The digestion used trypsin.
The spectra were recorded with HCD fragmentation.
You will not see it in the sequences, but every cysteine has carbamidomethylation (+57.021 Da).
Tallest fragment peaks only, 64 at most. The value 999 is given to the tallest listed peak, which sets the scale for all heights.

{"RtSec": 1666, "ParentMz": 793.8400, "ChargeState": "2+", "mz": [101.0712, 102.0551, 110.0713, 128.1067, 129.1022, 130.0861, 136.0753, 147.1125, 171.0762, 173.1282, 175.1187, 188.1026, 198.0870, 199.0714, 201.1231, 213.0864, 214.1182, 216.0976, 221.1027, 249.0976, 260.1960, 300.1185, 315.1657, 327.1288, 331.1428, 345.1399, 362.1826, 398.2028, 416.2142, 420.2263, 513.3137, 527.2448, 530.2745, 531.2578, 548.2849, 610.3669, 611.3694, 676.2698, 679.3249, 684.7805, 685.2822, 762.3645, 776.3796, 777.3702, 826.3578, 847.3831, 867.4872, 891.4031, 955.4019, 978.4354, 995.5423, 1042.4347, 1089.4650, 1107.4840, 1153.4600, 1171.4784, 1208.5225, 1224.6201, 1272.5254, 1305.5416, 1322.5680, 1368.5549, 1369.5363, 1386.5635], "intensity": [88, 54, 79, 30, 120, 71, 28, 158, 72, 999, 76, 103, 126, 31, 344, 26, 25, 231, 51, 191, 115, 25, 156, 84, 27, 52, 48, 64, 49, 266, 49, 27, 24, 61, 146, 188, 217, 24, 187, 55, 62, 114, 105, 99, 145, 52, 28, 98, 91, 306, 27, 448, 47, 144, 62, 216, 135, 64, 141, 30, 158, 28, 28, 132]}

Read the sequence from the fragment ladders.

Neutral precursor mass: 1585.665 Da, from m/z 793.8400 at charge 2+.

y ladder (C-terminus first), start = water + proton (19.018):
y1 147.1125: +128.0947 = K
y2 260.1960: +113.0835 = L/I
y3 420.2263: +160.0303 = C(+57.02)
y4 548.2849: +128.0586 = Q
y5 679.3249: +131.0400 = M
y6 826.3578: +147.0329 = M(+15.99)
y7 955.4019: +129.0441 = E
y8 1042.4347: +87.0328 = S
y9 1171.4784: +129.0437 = E
y10 1272.5254: +101.0470 = T
y11 1386.5635: +114.0381 = N
The gap from the last y ion to the whole peptide (MH+) is 200.11, which corresponds to a mass that would fit L/I + S, or T + V

The b series goes from the N-terminus, and its starting value is a proton (1.007):
b2 201.1231: +200.1158 = a mass that would fit L/I + S, or T + V
b3 315.1657: +114.0426 = N
b4 416.2142: +101.0485 = T

What the steps support is [200.1158 Da]NTESEM(ox)MQCLK; they leave the rest open. Read L as L or I.

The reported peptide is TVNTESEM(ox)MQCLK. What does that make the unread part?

TV accounts for the 200.1158 gap (calc. 200.116).
The peptide's calculated mass is 1585.679 Da.

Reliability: 0.85
Interpreted peaks: 173.1282 a2; 1042.4347 y8; 201.1231 b2; 978.4354 y8-64; 420.2263 y3; 216.0976 int(NT); 1171.4784 y9; 679.3249 y5; 1322.5680 y11-64; 147.1125 y1; 315.1657 b3; 548.2849 y4; 826.3578 y6; 1107.4840 y9-64; 1272.5254 y10; 1208.5225 y10-64; 1386.5635 y11; 198.0870 int(NT-18); 129.1022 y1-18; 260.1960 y2; 762.3645 y6-64; 188.1026 int(NT-28); 891.4031 y7-64; 955.4019 y7; 101.0712 immonium Q; 327.1288 int(NTE-18); 130.0861 y1-17; 398.2028 b4-18; 1153.4600 y9-18; 685.2822 y11-18(2+)+i; 531.2578 y4-17; 684.7805 y11-18(2+); 102.0551 immonium E; 345.1399 int(NTE); 416.2142 b4; 1369.5363 y11-17; 1368.5549 y11-18; 527.2448 b5-18; 214.1182 int(VN); 530.2745 y4-18